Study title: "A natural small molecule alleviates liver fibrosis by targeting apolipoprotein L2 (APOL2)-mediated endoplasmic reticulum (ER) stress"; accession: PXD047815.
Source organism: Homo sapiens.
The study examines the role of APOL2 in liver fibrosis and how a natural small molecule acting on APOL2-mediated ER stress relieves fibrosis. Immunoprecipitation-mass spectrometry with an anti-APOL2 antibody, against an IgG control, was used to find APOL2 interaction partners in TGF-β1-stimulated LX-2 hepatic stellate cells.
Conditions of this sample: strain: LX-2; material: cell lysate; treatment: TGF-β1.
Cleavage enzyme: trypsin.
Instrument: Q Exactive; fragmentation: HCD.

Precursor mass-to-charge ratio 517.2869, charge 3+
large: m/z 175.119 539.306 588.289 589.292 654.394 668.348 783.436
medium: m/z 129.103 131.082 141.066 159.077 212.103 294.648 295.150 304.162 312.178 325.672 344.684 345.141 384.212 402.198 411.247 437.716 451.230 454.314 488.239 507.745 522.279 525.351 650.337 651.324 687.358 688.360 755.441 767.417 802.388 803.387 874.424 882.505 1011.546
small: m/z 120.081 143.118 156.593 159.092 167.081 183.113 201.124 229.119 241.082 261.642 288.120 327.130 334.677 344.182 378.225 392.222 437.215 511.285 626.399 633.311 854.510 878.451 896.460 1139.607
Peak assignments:
| m/z | ion |
|---|---|
| 156.593 | y2^2 |
| 175.119 | y1 |
| 201.124 | internal-EV-28 |
| 229.119 | internal-EV |
| 261.642 | y4-17^2 |
| 295.150 | y2-17 |
| 312.178 | y2 |
| 325.672 | y5-18^2 |
| 334.677 | y5^2 |
| 384.212 | y6^2 |
| 392.222 | b7^2 |
| 411.247 | y3 |
| 454.314 | b4 |
| 511.285 | precursor-18^3 |
| 522.279 | y4-17 |
| 525.351 | b5 |
| 539.306 | y4 |
| 626.399 | a6 |
| 650.337 | y5-18 |
| 651.324 | y5-17 |
| 654.394 | b6 |
| 668.348 | y5 |
| 755.441 | a7 |
| 767.417 | y6 |
| 783.436 | b7 |
| 854.510 | a8 |
| 878.451 | y7-18 |
| 882.505 | b8 |
| 896.460 | y7 |
| 1011.546 | b9 |
| 1139.607 | b10 |
First choice: LRALAEEVEQVHR (confidence 0.99)
Modified residues: none | Precursor mass error: +1.1 ppm | Backbone bonds with an ion: 9 of 12 | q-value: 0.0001 | Source protein: Apolipoprotein L2 (APOL2, Q9BQE5) | Residues: 99-111 | Observed mass: 1548.839 Da